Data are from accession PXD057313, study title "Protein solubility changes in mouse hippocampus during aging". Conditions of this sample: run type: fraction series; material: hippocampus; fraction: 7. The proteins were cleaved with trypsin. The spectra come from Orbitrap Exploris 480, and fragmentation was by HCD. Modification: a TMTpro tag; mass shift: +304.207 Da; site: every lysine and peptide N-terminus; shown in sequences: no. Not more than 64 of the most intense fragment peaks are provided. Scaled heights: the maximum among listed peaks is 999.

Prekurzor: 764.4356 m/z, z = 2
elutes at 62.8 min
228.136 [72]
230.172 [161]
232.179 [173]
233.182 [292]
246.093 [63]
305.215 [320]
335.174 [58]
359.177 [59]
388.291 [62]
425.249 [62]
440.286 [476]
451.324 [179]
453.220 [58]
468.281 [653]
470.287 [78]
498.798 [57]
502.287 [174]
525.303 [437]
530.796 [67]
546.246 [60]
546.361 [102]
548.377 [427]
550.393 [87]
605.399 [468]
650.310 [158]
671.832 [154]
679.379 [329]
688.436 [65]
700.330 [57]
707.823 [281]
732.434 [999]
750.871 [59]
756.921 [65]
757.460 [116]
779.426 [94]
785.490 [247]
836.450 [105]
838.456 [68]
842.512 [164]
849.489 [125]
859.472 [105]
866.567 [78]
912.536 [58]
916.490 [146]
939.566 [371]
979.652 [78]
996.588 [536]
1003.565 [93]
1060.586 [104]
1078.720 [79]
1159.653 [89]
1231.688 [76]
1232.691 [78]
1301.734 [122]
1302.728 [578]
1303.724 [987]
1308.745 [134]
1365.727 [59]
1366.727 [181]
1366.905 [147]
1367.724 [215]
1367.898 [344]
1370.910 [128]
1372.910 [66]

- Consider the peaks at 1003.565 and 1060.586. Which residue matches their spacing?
  gap=57.021; residue=glycine (G); residue mass=57.021

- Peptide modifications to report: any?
  Yes. To report: oxidation on M6.

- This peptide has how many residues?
  Number of residues: 9.

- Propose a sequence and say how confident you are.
  #1 YGPGPM(ox)GPK (prob. 99%)

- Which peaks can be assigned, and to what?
  cleaved tag = 305.22; y5²⁺ = 425.25; a1 = 440.29; y1 = 451.32; b1 = 468.28; y7-CH4SO²⁺ = 470.29; y8-CH4SO²⁺ = 498.80; y7²⁺ = 502.29; b2 = 525.30; y8²⁺ = 530.80; y2 = 548.38; y3 = 605.40; b4 = 679.38; y4-CH4SO = 688.44; precursor-CH4SO²⁺ = 732.43; y5-CH4SO = 785.49; y6-CH4SO = 842.51; y5 = 849.49; b6-CH4SO = 859.47; b7-CH4SO = 916.49; y7-CH4SO = 939.57; y8-CH4SO = 996.59; y7 = 1003.57; y8 = 1060.59

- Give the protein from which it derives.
  Protein bassoon (Bsn, O88737), residues 3343 to 3351.

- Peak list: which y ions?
  y1, y2, y3, y5, y7 and y8.